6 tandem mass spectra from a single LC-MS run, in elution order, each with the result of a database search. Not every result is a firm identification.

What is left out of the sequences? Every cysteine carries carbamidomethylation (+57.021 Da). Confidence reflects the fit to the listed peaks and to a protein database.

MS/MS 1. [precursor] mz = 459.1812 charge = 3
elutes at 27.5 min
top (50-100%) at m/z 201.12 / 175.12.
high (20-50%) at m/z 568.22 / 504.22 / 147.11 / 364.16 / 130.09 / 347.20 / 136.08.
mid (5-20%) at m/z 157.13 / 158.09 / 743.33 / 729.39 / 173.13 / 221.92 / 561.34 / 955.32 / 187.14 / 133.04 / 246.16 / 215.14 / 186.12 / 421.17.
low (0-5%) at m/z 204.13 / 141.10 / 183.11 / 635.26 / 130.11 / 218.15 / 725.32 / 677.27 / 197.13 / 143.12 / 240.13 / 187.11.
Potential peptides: {"DLKCCMGM(+15.99)CGK": "fairly high"}
PTMs: oxidation on M8
Species: Homo sapiens
Fragment ions: y1-NH3 130.09; imm(C(cam)) 133.04; y1 147.11; y2-H2O 186.12; y2-NH3 187.11; a2 201.12; y2 204.13; y3 364.16; y5-CH4SO 504.22; y5 568.22; y6-CH4SO 635.26; b5 677.27; y8-CH4SO 955.32

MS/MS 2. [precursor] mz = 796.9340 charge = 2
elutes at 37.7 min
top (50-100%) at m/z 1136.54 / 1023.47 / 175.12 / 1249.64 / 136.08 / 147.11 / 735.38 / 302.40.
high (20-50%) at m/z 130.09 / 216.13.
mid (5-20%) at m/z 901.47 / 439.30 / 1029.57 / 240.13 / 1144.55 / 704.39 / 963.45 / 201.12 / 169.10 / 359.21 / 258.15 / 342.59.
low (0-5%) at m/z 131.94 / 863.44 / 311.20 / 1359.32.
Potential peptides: {"KSKLICQATGFSPR": "high"}
PTMs: only the fixed ones
Fragment ions: y1 175.12; b2 216.13; y3 359.21; b4-H2O 439.30; y7 735.38; y8 863.44; y9 1023.47; y10 1136.54; y11 1249.64

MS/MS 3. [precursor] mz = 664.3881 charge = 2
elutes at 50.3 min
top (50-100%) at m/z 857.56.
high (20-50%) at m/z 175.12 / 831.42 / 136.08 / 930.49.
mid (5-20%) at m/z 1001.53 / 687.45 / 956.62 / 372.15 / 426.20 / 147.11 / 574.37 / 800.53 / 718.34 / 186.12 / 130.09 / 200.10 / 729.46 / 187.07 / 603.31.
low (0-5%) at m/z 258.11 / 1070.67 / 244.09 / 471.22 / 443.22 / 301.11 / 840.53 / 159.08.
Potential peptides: {"QDQRLTVLLNK": "fairly high"}
PTMs: none
Species: Homo sapiens
Fragment ions: y1-NH3 130.09; y1 147.11; b2 244.09; b3 372.15; y8 956.62

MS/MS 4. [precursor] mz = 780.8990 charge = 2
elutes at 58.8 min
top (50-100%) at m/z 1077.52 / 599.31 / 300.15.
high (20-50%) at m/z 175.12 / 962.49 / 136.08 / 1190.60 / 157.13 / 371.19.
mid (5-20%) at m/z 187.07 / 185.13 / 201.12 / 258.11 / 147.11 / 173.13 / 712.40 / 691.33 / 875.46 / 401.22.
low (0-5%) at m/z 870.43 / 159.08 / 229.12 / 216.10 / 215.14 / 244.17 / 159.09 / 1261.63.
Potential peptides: none found

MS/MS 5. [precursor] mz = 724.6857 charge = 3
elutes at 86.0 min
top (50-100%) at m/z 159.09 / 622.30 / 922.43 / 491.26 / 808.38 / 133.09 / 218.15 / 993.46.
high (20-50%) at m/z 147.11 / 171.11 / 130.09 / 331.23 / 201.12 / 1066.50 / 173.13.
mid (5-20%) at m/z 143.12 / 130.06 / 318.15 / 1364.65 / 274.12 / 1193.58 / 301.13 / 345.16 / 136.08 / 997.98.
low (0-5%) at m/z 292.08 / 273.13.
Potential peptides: {"LGM(+15.99)DGYRGISLANWMCLAK": "high"}
PTMs: oxidation on M3
Species: Homo sapiens
Fragment ions: y1-NH3 130.09; imm(Y) 136.08; a2 143.12; y1 147.11; imm(W) 159.09; b2 171.11; y2-NH3 201.12; y2 218.15; internal NW-CO 273.13; internal CL 274.12; internal MC 292.08; internal NW 301.13; b3 318.15; y3 331.23; internal CLA 345.16; y4 491.26; y5 622.30; y6 808.38; y7 922.43; y8 993.46; b10 1066.50; y10 1193.58; b13 1364.65

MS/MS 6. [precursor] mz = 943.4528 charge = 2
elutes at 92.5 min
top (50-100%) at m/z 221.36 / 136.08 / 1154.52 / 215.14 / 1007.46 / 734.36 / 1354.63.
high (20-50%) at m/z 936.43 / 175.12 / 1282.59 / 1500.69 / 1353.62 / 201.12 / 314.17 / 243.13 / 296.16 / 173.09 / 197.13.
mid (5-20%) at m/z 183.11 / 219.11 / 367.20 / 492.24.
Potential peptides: unidentified

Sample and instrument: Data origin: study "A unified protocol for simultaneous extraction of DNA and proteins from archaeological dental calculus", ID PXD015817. This one is from Homo sapiens. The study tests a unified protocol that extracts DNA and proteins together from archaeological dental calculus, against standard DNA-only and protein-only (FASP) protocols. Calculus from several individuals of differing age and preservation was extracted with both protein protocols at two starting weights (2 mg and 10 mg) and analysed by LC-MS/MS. Experimental condition: material: archaeological dental calculus. Digestion of the proteins employed trypsin. Data were collected on Q Exactive.